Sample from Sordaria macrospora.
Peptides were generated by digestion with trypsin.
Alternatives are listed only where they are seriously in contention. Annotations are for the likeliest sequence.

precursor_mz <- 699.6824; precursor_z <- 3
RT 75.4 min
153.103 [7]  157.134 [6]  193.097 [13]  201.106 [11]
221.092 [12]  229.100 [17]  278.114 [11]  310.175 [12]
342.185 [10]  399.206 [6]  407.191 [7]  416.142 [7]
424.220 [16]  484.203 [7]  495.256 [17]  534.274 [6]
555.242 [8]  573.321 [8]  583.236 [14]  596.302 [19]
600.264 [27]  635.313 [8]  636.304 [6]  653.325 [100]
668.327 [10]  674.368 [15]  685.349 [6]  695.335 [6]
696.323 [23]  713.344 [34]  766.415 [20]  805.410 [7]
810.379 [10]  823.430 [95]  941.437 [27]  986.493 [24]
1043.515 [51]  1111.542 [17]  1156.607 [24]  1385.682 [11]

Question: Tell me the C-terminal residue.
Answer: Lysine [K].

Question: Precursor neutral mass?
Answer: Evaluating 3 × (m/z − 1.00728) gives 2096.025 Da.

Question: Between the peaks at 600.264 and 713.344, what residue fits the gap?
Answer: The residue mass of leucine or isoleucine (L/I) is 113.084, which matches the gap of 113.080.

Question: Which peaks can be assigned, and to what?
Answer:
ion	m/z
a2	157.134
GY-CO internal	193.097
PM-CO internal	201.106
GY internal	221.092
PM internal	229.100
NY internal	278.114
y2	310.175
IPM internal	342.185
PMLG internal	399.206
y3-NH3	407.191
DGNE internal	416.142
y3	424.220
y4	495.256
b6-NH3	583.236
y5	596.302
b6	600.264
y6-H2O	635.313
y6-NH3	636.304
y6	653.325
a7	685.349
b7-H2O	695.335
b7-NH3	696.323
b7	713.344
y7	766.415
y8-H2O	805.410
y8	823.430
b9	941.437
y9	986.493
y10	1043.515
b11	1111.542
y11	1156.607

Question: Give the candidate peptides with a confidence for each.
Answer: LADGNEIPMLGYGLGTANYK
Match confidence: confident
Next best: n/a

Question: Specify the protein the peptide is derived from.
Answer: NADP-dependent oxidoreductase domain-containing protein (SMACR_02438, A0A8S8ZTM0), residues 29 to 48.

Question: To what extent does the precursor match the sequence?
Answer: Against the calculated m/z of 699.6822, the error is +0.3 ppm.